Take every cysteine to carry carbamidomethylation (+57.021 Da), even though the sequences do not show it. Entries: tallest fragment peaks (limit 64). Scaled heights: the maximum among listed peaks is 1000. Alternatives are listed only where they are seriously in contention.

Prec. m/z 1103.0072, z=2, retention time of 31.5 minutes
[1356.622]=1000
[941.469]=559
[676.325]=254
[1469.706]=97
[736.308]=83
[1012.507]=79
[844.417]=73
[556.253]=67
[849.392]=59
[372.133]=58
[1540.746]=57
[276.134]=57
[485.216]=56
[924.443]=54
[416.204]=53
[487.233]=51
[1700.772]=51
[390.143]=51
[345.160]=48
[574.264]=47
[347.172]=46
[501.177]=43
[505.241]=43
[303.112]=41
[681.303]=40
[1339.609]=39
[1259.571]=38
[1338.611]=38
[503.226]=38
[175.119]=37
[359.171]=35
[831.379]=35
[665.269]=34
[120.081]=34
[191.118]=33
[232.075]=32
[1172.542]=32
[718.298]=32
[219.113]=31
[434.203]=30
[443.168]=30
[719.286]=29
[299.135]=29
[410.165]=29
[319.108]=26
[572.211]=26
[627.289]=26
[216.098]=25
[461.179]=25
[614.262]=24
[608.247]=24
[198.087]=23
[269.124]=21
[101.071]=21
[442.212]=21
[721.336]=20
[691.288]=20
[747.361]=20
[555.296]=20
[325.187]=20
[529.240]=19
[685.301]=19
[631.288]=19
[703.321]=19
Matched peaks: 175.119 -> y1+ | 676.325 -> y6+ | 747.361 -> y7+ | 844.417 -> y8+ | 941.469 -> y9+ | 1012.507 -> y10+ | 1172.542 -> y11+ | 1259.571 -> y12+ | 1356.622 -> y13+ | 1469.706 -> y14+ | 1540.746 -> y15+ | 1700.772 -> y16+ | 219.113 -> b2+ | 347.172 -> b3+ | 434.203 -> b4+ | 505.241 -> b5+ | 665.269 -> b6+ | 736.308 -> b7+ | 849.392 -> b8+ | 924.443 -> y9-NH3+ | 1338.611 -> y13-H2O+ | 487.233 -> b5-H2O+ | 718.298 -> b7-H2O+ | 719.286 -> b7-NH3+ | 831.379 -> b8-H2O+ | 191.118 -> a2+ | 198.087 -> int. QS-H2O | 216.098 -> int. QS | 232.075 -> int. AC | 276.134 -> int. FQ | 303.112 -> int. ACA | 319.108 -> int. SAC | 345.160 -> int. CAL | 390.143 -> int. SACA | 442.212 -> int. CALP | 101.071 -> imm(Q) | 120.081 -> imm(F) | 1339.609 -> y13-H2O+ M+1
ID: AFQSACALPSCAPPAPSSTER
Confidence: 99%
Alternatives: nothing close
Molecular formula: C92H145N27O32S2
Monoisotopic mass: 2203.9990 Da
Precursor error: +0.4 ppm
Matched intensity: 80%
Order not shown by the fragments: A1-F2, P16-E20

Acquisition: Conditions of this sample: run type: standard. The method of fragmentation was HCD. No biological sample was used; the peptides were synthesised.